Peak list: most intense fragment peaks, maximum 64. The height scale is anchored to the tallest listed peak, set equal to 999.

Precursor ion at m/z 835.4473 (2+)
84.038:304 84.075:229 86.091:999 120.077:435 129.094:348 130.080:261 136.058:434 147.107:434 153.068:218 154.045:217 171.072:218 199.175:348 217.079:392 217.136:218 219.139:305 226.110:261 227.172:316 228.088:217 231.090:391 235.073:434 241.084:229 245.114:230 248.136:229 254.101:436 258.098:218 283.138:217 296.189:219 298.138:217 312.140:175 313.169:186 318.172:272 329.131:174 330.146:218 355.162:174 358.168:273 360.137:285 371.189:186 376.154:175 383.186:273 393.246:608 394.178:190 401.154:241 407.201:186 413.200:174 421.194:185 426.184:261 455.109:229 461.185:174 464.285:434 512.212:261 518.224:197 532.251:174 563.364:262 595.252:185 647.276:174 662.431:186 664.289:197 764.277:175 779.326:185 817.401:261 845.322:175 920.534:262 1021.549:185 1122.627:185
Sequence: ILSM(+15.99)STTEEVVAFVK, good
Mods: oxidation on M4 | Elemental formula: C74H124N16O25S | Error: +9.3 ppm | Matched intensity: 12% | Bond coverage: 6 of 14 | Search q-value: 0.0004 | Neutral mass: 1668.880 Da
Fragment annotation: {"393.246": "y3", "464.285": "y4", "563.364": "y5", "662.431": "y6", "1021.549": "y9", "227.172": "b2"}

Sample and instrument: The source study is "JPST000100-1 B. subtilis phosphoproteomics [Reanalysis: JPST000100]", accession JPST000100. The sample analysed here came from Bacillus subtilis. Experimental condition: extract: phosphopeptide enrichment. Digestion protease: trypsin. Instrument for these spectra: TripleTOF 5600.